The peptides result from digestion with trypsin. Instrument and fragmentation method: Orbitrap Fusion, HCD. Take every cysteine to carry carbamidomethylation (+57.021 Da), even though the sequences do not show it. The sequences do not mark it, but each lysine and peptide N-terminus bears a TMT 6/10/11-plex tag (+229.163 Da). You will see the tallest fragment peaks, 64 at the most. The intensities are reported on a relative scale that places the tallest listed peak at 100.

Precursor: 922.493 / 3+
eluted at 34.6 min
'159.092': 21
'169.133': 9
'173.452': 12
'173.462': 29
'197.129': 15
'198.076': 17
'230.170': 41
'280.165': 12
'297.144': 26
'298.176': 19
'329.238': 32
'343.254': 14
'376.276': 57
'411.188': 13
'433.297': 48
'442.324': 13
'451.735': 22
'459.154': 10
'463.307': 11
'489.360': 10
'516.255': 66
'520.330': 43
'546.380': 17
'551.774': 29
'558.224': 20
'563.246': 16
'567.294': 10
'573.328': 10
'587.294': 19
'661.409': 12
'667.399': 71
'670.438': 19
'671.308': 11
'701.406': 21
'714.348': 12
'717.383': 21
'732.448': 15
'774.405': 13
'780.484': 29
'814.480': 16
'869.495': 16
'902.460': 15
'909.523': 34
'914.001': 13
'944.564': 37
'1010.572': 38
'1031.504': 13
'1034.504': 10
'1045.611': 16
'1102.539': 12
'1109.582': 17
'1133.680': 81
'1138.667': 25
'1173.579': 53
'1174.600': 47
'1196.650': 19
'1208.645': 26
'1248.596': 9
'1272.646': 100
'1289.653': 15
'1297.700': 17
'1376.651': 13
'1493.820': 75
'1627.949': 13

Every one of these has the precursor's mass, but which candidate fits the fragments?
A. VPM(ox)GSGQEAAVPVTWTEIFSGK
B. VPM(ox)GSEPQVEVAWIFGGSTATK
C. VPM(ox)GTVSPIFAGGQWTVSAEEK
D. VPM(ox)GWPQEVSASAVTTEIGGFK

VPM(ox)GSGQEAAVPVTWTEIFSGK, candidate A. Count the b and y ions that match: 19 for A, 4 for B, 3 for C and 3 for D.

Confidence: confident, 99%
Peaks accounted for:
ion	m/z
W immonium	159.092
internal VP-CO	169.133
internal VP	197.129
intact tag	230.170
internal PVT-H2O	280.165
internal PVT	298.176
b1	329.238
y1	376.276
y2	433.297
y3	520.330
b3	573.328
y4	667.399
internal PVTWTE	714.348
b5	717.383
b6	774.405
y5	780.484
b7	902.460
y6	909.523
y7	1010.572
b8	1031.504
b9	1102.539
b10-CH4SO	1109.582
b10	1173.579
y8	1196.650
b11-CH4SO	1208.645
b11	1272.646
y9	1297.700
y11	1493.820